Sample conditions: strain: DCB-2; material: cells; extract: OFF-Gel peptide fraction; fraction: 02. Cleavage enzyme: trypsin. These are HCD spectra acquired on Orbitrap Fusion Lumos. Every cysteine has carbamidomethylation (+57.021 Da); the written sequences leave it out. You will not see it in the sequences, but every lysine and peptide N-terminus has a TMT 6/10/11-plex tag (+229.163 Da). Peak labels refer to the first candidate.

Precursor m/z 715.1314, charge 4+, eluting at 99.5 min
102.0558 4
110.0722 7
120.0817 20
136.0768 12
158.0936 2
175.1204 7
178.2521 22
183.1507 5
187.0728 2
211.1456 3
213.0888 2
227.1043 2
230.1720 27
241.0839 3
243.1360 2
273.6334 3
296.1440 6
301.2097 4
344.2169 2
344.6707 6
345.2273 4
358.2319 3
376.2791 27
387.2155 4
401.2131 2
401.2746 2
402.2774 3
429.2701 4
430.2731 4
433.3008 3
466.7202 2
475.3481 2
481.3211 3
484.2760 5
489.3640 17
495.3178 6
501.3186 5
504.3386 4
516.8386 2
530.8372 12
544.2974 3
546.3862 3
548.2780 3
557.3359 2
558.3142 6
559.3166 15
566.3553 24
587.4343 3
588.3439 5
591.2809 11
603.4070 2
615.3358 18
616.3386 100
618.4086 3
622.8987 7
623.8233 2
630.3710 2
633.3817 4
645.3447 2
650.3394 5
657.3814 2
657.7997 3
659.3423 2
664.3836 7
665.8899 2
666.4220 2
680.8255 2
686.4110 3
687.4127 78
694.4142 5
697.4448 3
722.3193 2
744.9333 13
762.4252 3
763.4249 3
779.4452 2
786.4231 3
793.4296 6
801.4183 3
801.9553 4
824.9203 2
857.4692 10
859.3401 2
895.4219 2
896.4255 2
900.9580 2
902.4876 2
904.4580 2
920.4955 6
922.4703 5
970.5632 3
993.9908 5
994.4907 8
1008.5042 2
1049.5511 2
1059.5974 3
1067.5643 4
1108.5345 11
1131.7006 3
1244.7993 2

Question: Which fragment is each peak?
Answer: 175.1204 y1 | 345.2273 y3 | 501.3186 y5 | 664.3836 y6 | 793.4296 y7 | 922.4703 y8 | 1108.5345 y10 | 587.4343 b1 | 495.3178 b5++ | 530.8372 b6++ | 1131.7006 b7 | 566.3553 b7++ | 622.8987 b8++ | 687.4127 b9++ | 744.9333 b10++ | 801.9553 b11++ | 158.0936 y1-NH3 | 904.4580 y8-H2O | 102.0558 immonium E | 120.0817 immonium F | 136.0768 immonium Y | 230.1720 whole tag

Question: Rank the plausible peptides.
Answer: KPGTFAAIEDNFGEEEYGVGLR (prob. 0.99)

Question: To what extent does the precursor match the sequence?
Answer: Calculated m/z: 715.1248; error: +9.3 ppm.

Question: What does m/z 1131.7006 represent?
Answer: The peak at m/z 1131.7006 is the ion b7, which here means the first 7 residues (KPGTFAA), charge 1+.

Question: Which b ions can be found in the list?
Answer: b1, b5, b6, b7, b8, b9, b10 and b11.

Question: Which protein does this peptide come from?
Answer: Extracellular solute-binding protein family 3 (Dhaf_4550, B8FWQ3), residues 216 to 237.